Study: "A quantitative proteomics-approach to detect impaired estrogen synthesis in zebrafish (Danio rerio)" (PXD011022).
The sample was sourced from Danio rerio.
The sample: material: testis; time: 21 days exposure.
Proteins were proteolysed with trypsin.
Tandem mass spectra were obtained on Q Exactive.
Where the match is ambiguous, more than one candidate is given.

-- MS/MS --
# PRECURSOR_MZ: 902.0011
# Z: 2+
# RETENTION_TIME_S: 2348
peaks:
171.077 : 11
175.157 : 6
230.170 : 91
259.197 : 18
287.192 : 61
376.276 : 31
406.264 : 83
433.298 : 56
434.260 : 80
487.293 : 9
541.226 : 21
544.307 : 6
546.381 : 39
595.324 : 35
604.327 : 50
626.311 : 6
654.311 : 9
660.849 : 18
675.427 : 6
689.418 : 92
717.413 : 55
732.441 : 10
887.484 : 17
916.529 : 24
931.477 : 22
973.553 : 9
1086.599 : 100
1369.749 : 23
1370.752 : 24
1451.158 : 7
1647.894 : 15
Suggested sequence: (+229.16)-GFP(+15.99)GLP(+15.99)GPSGEIGK(+229.16)
Chance of being right: 0.75
Peak identities: 171.077 internal P(+15.99)G, 230.170 tag ion, 259.197 a1, 287.192 b1, 376.276 y1, 406.264 a2, 433.298 y2, 434.260 b2, 541.226 internal P(+15.99)GPSGE, 546.381 y3, 604.327 b4, 675.427 y4, 689.418 a5, 717.413 b5, 732.441 y5, 887.484 b7, 916.529 y7, 973.553 y8, 1086.599 y9, 1369.749 y12, 1370.752 y12 M+1